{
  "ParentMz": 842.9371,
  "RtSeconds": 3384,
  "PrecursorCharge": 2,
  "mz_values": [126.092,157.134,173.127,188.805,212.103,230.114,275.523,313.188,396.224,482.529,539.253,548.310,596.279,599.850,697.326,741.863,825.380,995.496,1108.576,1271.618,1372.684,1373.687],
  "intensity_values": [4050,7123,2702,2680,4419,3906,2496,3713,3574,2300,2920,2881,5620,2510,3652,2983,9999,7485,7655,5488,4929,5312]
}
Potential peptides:
- AIQTYLK(ac)QTGNSYR 0.99
Share of listed intensity explained: 87%
Neutral mass: 1683.860 Da
Stretches of unproven order: A1-Q3, N11-R14
Interpreted peaks:
immonium K(ac)-NH3: 126.09
a(2): 157.13
internal QT-H2O: 212.10
internal QT: 230.11
b(3): 313.19
b(4)-H2O: 396.22
y(4): 539.25
internal TYLK(ac): 548.31
y(5): 596.28
y(6): 697.33
y(12)-H2O++: 741.86
y(7): 825.38
y(8): 995.50
y(9): 1108.58
y(10): 1271.62
y(11): 1372.68
y(11) M+1: 1373.69

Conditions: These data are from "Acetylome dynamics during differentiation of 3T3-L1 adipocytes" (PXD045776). The sample originates from Mus musculus. The sample: strain: 3T3-L1; material: differentiating adipocyte cells; extract: acetyl-lysine peptide immunoaffinity enrichment. The protein sample was treated with trypsin for digestion. The instrument used was Q Exactive HF.